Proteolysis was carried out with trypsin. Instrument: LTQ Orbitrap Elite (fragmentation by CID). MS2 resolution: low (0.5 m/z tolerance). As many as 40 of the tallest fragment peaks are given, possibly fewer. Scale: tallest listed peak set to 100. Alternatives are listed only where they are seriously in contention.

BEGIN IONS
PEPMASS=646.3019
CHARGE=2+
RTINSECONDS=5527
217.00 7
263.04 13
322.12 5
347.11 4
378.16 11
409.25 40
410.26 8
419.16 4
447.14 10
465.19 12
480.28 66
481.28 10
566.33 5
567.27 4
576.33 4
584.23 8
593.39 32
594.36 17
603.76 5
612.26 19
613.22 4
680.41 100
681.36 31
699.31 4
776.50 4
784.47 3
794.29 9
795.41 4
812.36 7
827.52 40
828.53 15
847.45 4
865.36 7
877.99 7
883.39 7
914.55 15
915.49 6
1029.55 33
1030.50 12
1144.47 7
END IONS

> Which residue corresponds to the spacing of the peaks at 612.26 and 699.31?
A difference of 87.05 is observed; it matches serine (S), residue mass 87.03.

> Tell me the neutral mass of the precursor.
It is 1290.589 Da, since (m/z − 1.00728) × 2 gives that value.

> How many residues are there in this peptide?
11 amino acid residues.

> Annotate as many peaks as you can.
680.41 (y6), 480.28 (y4), 827.52 (y7), 409.25 (y3), 1029.55 (y9), 593.39 (y5), 681.36 (y6 iso1), 612.26 (b5), 828.53 (y7 iso1), 914.55 (y8), 263.04 (b2), 465.19 (b4), 1030.50 (y9 iso1), 378.16 (b3), 481.28 (y4 iso1), 447.14 (b4-H2O), 794.29 (b7-H2O), 410.26 (y3 iso1), 584.23 (a5), 812.36 (b7), 883.39 (b8), 1144.47 (y10), 865.36 (b8-H2O), 915.49 (y8 iso1), 322.12 (y2), 699.31 (b6), 795.41 (b7-H2O iso1), 576.33 (y5-NH3), 613.22 (b5 iso1), 784.47 (a7)

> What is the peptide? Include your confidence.
#1 FDDSFSLASFR | firm